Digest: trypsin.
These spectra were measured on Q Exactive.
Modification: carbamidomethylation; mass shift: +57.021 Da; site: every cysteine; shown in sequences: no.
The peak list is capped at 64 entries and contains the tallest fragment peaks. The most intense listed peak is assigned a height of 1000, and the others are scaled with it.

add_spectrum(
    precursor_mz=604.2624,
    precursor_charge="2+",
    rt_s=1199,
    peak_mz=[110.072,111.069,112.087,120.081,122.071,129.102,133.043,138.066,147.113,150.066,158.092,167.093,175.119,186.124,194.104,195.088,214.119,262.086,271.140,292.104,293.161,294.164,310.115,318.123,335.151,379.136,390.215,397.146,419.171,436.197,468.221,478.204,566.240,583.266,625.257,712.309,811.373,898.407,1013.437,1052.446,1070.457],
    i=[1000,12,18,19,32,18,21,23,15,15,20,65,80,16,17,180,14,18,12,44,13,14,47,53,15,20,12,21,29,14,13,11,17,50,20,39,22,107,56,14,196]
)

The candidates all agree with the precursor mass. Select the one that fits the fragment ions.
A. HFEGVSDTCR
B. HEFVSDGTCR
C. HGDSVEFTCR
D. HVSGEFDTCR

C, sequence HGDSVEFTCR. Count of matched b and y ions: 4 for A, 4 for B, 13 for C and 4 for D.

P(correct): 0.99
Labelled peaks: 110.072 [immonium H], 112.087 [immonium R-NH3], 120.081 [immonium F], 133.043 [immonium C(cam)], 158.092 [y1-NH3], 167.093 [a2], 175.119 [y1], 195.088 [b2], 262.086 [internal TC], 292.104 [b3-H2O], 310.115 [b3], 318.123 [y2-NH3], 335.151 [y2], 379.136 [b4-H2O], 397.146 [b4], 419.171 [y3-NH3], 436.197 [y3], 478.204 [b5-H2O], 566.240 [y4-NH3], 583.266 [y4], 625.257 [b6], 712.309 [y5], 811.373 [y6], 898.407 [y7], 1013.437 [y8], 1052.446 [y9-H2O], 1070.457 [y9]